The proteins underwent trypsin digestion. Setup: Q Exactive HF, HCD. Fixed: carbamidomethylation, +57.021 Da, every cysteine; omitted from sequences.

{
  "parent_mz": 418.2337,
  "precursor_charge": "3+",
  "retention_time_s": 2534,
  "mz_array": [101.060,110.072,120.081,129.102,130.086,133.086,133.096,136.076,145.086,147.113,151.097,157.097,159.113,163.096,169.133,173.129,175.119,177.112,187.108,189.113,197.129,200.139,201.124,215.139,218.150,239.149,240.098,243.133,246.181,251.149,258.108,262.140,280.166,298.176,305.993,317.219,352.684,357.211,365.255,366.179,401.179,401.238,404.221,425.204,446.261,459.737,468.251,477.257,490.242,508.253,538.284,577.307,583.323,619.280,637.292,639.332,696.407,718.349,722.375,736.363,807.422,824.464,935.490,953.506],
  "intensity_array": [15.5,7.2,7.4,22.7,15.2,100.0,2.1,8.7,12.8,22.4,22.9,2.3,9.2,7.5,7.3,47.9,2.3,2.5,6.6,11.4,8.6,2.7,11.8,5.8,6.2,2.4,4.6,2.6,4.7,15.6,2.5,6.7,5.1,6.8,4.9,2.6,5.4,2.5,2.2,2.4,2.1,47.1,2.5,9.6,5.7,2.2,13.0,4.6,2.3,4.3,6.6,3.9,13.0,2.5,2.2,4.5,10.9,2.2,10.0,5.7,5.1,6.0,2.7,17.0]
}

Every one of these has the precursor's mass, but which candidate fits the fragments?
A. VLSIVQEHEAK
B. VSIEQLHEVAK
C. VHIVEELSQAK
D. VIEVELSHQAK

Candidate B. Matched b and y fragment ions: 5 for A, 12 for B, 3 for C and 3 for D.

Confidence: 99%
Assignments: immonium H (110.072); y1-H2O (129.102); y1-NH3 (130.086); y1 (147.113); y3²⁺ (159.113); b2 (187.108); y2-H2O (200.139); y2-NH3 (201.124); y2 (218.150); y3 (317.219); internal HEV (366.179); b7²⁺ (404.221); y4 (446.261); b8-H2O²⁺ (459.737); y8-H2O²⁺ (468.251); y8²⁺ (477.257); internal EQLH (508.253); y5 (583.323); y6 (696.407); y7 (824.464); y8-H2O (935.490); y8 (953.506)